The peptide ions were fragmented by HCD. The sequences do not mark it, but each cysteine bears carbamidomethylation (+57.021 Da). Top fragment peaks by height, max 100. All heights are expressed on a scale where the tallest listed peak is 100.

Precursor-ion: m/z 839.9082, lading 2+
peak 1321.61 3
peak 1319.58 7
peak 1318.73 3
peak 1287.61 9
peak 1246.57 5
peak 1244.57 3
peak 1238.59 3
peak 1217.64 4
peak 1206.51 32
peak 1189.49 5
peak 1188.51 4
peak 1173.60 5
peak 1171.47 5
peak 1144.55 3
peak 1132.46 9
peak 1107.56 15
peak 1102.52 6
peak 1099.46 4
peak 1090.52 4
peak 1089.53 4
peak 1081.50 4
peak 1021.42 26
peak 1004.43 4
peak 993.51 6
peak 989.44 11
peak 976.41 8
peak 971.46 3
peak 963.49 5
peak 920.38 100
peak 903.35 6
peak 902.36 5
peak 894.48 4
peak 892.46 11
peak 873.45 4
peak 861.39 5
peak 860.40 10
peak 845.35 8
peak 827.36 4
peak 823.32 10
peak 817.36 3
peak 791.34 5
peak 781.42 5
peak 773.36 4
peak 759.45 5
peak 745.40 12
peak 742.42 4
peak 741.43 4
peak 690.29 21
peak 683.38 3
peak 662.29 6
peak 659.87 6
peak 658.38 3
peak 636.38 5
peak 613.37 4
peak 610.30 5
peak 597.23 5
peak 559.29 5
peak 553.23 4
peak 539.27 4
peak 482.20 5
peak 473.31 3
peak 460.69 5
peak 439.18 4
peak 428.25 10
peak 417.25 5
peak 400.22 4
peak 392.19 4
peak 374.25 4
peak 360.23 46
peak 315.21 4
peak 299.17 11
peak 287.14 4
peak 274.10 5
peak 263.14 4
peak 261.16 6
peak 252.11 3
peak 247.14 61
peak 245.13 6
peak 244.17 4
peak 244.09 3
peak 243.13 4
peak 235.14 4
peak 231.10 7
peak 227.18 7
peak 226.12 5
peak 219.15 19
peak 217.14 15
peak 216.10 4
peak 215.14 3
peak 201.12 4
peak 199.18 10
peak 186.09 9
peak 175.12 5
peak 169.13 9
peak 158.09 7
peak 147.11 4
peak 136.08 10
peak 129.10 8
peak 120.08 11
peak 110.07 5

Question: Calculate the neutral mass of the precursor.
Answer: The calculation (m/z − 1.00728) × 2 returns 1677.802 Da.

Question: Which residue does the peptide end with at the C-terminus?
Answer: It is aspartate (D).

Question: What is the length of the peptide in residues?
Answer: 15 amino acid residues.

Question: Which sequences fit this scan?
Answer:
- VFLLGQTPPEDNHPD (prob. 0.99)

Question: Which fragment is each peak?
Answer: 110.07 Imm-H; 120.08 Imm-F; 158.09 internal GQ-CO; 186.09 internal GQ; 199.18 internal LL-CO; 219.15 a2+; 227.18 internal LL; 231.10 y2+; 247.14 b2+; 252.11 internal NH; 261.16 internal FL; 287.14 internal GQT; 299.17 internal LGQ; 360.23 b3+; 374.25 internal FLL; 400.22 internal LGQT; 439.18 internal PPED; 460.69 y8++; 473.31 b4+; 482.20 y4+; 553.23 internal PPEDN; 597.23 y5+; 690.29 internal PPEDNH; 741.43 b7-H2O+; 742.42 b7-NH3+; 759.45 b7+; 823.32 y7+; 902.36 y8-H2O+; 903.35 y8-NH3+; 920.38 y8+; 1021.42 y9+; 1132.46 y10-NH3+; 1189.49 y11-NH3+; 1206.51 y11+; 1319.58 y12+

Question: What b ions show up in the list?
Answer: b2, b3, b4 and b7.